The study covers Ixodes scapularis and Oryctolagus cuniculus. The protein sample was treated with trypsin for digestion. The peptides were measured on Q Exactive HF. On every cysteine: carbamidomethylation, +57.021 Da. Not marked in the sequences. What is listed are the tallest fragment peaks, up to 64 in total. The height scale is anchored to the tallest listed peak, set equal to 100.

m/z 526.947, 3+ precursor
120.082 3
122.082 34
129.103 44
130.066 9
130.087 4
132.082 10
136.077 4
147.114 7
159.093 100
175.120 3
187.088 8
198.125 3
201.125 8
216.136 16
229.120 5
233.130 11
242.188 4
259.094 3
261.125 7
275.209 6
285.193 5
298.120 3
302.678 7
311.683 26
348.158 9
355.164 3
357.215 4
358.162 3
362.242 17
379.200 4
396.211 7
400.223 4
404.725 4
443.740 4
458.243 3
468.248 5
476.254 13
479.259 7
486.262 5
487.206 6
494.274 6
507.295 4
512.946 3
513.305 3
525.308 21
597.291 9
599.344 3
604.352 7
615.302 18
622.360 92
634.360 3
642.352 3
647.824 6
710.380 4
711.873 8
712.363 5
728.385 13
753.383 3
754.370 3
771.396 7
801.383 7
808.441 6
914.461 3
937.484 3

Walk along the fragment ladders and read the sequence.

The precursor is at m/z 526.947, its charge is 3+, and its neutral mass is 1577.819 Da.

y ladder from the C-terminus, baseline water + proton = 19.018:
y1 147.114: +128.096 = K
y2 275.209: +128.095 = K
y3 362.242: +87.033 = S
y4 525.308: +163.066 = Y
y5 622.360: +97.052 = P
y6 808.441: +186.081 = W
y7 937.484: +129.043 = E
How far from the last y ion to MH+? 641.34 = unidentified residues

b series (read from the N-terminus; start 1.007, a proton):
b2 285.193: +284.186 = a gap (could be K + R, in either order)
b3 400.223: +115.030 = D
b4 513.305: +113.082 = L/I
b5 642.352: +129.047 = E
b6 771.396: +129.044 = E

Result: <gap 284.186>DLEEWPYSKK, incomplete where a mass is shown. L stands for leucine or isoleucine, which have the same mass.

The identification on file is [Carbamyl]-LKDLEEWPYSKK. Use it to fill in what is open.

- [Carbamyl]-LK: calculated 284.185, observed 284.186
The whole peptide comes to 1577.809 Da, against 1577.819 measured.

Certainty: 85%
Interpreted peaks:
ion	m/z
y1	147.114
y2	275.209
y3	362.242
y4	525.308
y5	622.360
y5 2+	311.683
y6	808.441
y6 2+	404.725
y7	937.484
y10 2+	647.824
y11 2+	711.873
b2	285.193
b3	400.223
b4	513.305
b5	642.352
b6	771.396
y1-NH3	130.087
y4-H2O	507.295
y5-H2O	604.352
y5-H2O 2+	302.678
y6-NH3 2+	396.211
b6-H2O	753.383
b6-NH3	754.370
a1	129.103
internal-SK-H2O	198.125
internal-DL-CO	201.125
internal-SK	216.136
internal-DL	229.120
internal-PY-CO	233.130
internal-EE	259.094
internal-PY	261.125
internal-PYS	348.158
internal-KDL	357.215
internal-DLE	358.162
internal-YSK	379.200
internal-PYSK	476.254
internal-KDLE	486.262
internal-DLEE	487.206
imm. Y	136.077
imm. W	159.093